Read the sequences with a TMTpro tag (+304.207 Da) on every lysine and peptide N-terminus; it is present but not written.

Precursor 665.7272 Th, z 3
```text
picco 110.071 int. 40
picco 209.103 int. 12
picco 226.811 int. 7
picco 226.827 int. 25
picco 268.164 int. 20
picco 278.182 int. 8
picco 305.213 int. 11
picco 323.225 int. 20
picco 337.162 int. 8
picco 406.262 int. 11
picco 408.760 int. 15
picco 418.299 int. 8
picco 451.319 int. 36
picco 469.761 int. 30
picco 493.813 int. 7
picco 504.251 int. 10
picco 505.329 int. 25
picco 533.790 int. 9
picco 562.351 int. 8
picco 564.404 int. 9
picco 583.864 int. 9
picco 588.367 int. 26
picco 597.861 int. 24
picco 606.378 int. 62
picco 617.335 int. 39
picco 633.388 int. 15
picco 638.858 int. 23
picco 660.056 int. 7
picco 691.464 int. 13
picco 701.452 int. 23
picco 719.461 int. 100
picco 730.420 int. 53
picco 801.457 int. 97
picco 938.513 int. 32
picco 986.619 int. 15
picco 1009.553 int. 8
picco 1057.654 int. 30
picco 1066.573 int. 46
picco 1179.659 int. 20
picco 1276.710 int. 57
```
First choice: TVTLPLGAHAILNNTR, very high
Modifications: only the fixed ones | Elemental formula: C82[13C]7H152N24[15N]2O25 | Mass error: +0.0 ppm | Matched intensity: 84% | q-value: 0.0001 | Neutral mass: 1994.160 Da | Residues whose order the peaks leave open: N13-R16
Ions assigned:
ion	m/z
imm H	110.071
int AH	209.103
int PLG	268.164
whole tag	305.213
int GAHA	337.162
b1	406.262
y8^2	469.761
y4	504.251
b2	505.329
y10^2	533.790
b3-18	588.367
b9^2	597.861
b3	606.378
y5	617.335
y12^2	638.858
parent-17^3	660.056
a4	691.464
b4-18	701.452
b4	719.461
y6	730.420
y7	801.457
y8	938.513
b7	986.619
y9	1009.553
b8	1057.654
y10	1066.573
y11	1179.659
y12	1276.710

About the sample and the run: Proteolytic enzyme: trypsin. Source instrument: Orbitrap Fusion Lumos.